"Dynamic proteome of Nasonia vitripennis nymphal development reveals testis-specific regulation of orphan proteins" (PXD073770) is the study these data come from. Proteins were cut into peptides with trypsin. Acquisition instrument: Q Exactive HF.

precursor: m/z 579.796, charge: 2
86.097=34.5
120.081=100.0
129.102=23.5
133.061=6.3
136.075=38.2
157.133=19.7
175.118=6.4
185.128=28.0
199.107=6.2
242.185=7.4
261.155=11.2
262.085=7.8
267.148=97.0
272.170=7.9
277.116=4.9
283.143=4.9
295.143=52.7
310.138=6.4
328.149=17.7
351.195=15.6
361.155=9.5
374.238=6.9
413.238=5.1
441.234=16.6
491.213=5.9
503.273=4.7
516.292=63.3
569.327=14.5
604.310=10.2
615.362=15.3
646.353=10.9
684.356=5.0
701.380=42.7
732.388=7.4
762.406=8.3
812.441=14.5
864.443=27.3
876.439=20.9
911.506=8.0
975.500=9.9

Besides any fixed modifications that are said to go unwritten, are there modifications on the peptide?
No modification to report.

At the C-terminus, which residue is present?
N (asparagine).

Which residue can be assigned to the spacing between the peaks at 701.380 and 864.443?
That is a gap of 163.063, so it matches tyrosine (Y) (residue mass 163.063).

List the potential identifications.
1. FFYPTELKN - very strong, 99%

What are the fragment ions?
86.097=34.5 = imm(L/I)
120.081=100.0 = imm(F)
129.102=23.5 = ?
133.061=6.3 = y(1)
136.075=38.2 = imm(Y)
157.133=19.7 = ?
175.118=6.4 = ?
185.128=28.0 = ?
199.107=6.2 = int PT
242.185=7.4 = int LK
261.155=11.2 = y(2)
262.085=7.8 = ?
267.148=97.0 = a(2)
272.170=7.9 = ?
277.116=4.9 = ?
283.143=4.9 = ?
295.143=52.7 = b(2)
310.138=6.4 = int PTE-H2O
328.149=17.7 = int PTE
351.195=15.6 = y(6)²⁺
361.155=9.5 = ?
374.238=6.9 = y(3)
413.238=5.1 = ?
441.234=16.6 = int PTEL
491.213=5.9 = int YPTE
503.273=4.7 = ?
516.292=63.3 = ?
569.327=14.5 = int PTELK
604.310=10.2 = ?
615.362=15.3 = ?
646.353=10.9 = ?
684.356=5.0 = y(6)-NH3
701.380=42.7 = y(6)
732.388=7.4 = ?
762.406=8.3 = ?
812.441=14.5 = ?
864.443=27.3 = y(7)
876.439=20.9 = ?
911.506=8.0 = ?
975.500=9.9 = ?

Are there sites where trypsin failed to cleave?
1: after K8.